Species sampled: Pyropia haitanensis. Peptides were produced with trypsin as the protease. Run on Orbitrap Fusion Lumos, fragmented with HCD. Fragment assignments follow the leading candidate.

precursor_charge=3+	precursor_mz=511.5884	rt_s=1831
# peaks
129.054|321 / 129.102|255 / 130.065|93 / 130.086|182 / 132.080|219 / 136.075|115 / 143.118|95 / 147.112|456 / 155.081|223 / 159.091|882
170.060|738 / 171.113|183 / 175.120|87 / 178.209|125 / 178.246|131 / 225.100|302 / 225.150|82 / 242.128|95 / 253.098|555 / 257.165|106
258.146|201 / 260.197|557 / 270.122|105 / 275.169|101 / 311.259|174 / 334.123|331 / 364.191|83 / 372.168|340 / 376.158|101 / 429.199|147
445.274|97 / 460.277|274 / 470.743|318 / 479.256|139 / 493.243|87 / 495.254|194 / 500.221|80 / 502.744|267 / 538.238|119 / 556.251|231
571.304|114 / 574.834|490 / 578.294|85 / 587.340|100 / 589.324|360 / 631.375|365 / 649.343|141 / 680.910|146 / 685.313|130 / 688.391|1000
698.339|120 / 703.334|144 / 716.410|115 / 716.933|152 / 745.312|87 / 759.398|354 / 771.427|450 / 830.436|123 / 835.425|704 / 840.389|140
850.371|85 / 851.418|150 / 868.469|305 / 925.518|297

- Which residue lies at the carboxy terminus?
  K, lysine.

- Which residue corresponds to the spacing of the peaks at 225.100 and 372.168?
  The separation is 147.068, consistent with phenylalanine (F) at residue mass 147.068.

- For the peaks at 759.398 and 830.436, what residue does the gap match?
  The match is alanine (A): gap 71.038, residue mass 71.037.

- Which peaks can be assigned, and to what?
  147.11 (y(1) +K), 260.20 (y(2) +L), 759.40 (y(8)), 830.44 (y(9) +A), 225.10 (b(2) +SH), 372.17 (b(3) +F), 556.25 (b(5) +PS), 129.10 (y(1)-H2O), 130.09 (y(1)-NH3), 538.24 (b(5)-H2O), 685.31 (b(6)-H2O)

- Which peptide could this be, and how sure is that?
  SHFPSFAGDNAAALK
Confidence in the match: 99%
Lower-ranked matches: none in contention

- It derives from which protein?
  Uncharacterized protein (I4F81_010096, A0ACC3CCA0, Pyropia yezoensis), residues 104 to 118 (shared; other genes: 1).